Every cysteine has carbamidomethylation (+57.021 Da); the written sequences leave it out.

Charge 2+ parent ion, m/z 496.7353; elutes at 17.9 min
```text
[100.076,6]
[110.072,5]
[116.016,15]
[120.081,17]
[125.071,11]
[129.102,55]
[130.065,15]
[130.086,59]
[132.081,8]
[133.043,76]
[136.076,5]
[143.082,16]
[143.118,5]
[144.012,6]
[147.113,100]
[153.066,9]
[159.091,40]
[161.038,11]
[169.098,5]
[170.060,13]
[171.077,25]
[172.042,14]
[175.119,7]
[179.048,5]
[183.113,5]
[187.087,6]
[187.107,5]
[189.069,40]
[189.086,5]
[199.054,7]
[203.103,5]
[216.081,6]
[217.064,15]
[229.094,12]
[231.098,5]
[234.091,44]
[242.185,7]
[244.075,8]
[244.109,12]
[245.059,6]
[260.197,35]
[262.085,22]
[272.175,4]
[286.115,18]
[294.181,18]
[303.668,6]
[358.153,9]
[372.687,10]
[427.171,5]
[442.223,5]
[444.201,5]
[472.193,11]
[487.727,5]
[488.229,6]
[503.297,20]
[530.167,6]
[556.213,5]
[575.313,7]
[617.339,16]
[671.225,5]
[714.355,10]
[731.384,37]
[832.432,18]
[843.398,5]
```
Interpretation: CTNNGWIK
Posterior probability: 0.99
Chemical formula: C42H65N13O13S; Calculated mass: 991.4546 Da; Explained intensity: 62%; Bonds covered: 6 of 7; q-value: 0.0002; Taxon: Salmo salar; Neutral mass: 991.456 Da
Ion assignments: {"y1-H2O": 129.102, "y1-NH3": 130.086, "a1": 133.043, "y1": 147.113, "immonium W": 159.091, "NN internal": 229.094, "a2": 234.091, "y2-H2O": 242.185, "b2-H2O": 244.075, "GW internal": 244.109, "y2": 260.197, "b2": 262.085, "NNG internal": 286.115, "NGW internal": 358.153, "NNGW internal": 472.193, "precursor-H2O++": 487.727, "y4": 503.297, "b5-NH3": 530.167, "y5": 617.339, "y6-NH3": 714.355, "y6": 731.384, "y7": 832.432}

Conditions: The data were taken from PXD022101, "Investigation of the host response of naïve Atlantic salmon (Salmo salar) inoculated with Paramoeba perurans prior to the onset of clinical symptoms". Organism: Salmo salar. Conditions of this sample: material: blood serum. The digestion used trypsin. MS/MS on Q Exactive, fragmentation by HCD.